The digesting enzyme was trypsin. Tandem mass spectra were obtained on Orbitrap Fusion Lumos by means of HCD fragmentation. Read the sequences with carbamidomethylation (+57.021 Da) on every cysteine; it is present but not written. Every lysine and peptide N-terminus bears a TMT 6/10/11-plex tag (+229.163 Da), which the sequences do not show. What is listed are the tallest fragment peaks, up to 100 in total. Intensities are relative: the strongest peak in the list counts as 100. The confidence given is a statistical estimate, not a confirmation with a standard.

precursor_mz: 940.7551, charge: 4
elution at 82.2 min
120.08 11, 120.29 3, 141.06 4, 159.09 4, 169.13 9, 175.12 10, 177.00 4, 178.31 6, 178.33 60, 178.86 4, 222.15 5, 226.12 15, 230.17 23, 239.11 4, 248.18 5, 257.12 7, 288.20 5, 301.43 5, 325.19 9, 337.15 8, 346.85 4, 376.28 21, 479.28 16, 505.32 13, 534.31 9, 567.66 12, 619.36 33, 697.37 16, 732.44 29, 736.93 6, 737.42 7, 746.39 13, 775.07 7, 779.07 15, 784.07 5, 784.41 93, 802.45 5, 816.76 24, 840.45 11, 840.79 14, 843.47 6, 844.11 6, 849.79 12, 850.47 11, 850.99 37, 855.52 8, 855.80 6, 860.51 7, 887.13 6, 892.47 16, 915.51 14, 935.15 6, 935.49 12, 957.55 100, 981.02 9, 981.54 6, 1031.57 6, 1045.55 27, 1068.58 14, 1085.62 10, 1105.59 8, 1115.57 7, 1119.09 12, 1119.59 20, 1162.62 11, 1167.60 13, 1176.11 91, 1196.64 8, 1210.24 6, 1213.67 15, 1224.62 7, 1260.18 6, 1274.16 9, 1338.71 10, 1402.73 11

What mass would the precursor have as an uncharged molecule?
A neutral mass of 3758.991 Da follows from (m/z − 1.00728) × 4.

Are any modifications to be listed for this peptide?
The answer is no.

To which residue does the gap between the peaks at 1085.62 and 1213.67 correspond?
The spacing of 128.05 matches glutamine (Q), whose residue mass is 128.06.

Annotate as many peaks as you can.
957.55 = y6 | 784.41 = b15+++ | 1176.11 = b15++ | 850.99 = b10++ | 619.36 = y3 | 732.44 = y4 | 1045.55 = b13++ | 816.76 = b16+++ | 230.17 = intact tag | 376.28 = y1 | 1119.59 = b14++ 13C | 697.37 = b13+++ | 892.47 = b18+++ | 479.28 = y6++ | 226.12 = internal-QP | 1213.67 = y8 | 1068.58 = y7-NH3 | 915.51 = b11++ | 746.39 = b14+++ | 1167.60 = b15-NH3++ | 505.32 = y2 | 1119.09 = b14++ | 935.49 = b19+++ 13C | 567.66 = b10+++ | 849.79 = b17+++ | 120.08 = imm(F) | 1085.62 = y7 | 981.02 = b12++ | 325.19 = internal-PVQ | 1274.16 = b17++ | 534.31 = y7-H2O++ | 1196.64 = y8-NH3 | 855.52 = b5 | 860.51 = y5 | 1224.62 = b16++ | 257.12 = internal-QQ | 843.47 = y5-NH3 | 736.93 = b8++ | 935.15 = b19+++

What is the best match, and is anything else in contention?
#1 QIIRDMEKLDEMEFNPVQQPQLNEK (confident, 98%)

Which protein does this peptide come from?
WW domain-binding protein 11 (WBP11, Q9Y2W2), residues 52 to 76.

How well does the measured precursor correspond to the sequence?
Computed m/z 940.7559, giving -0.8 ppm error.

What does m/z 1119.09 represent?
The ion observed at m/z 1119.09 is b14++. It represents the first 14 residues (QIIRDMEKLDEMEF), charge 2+.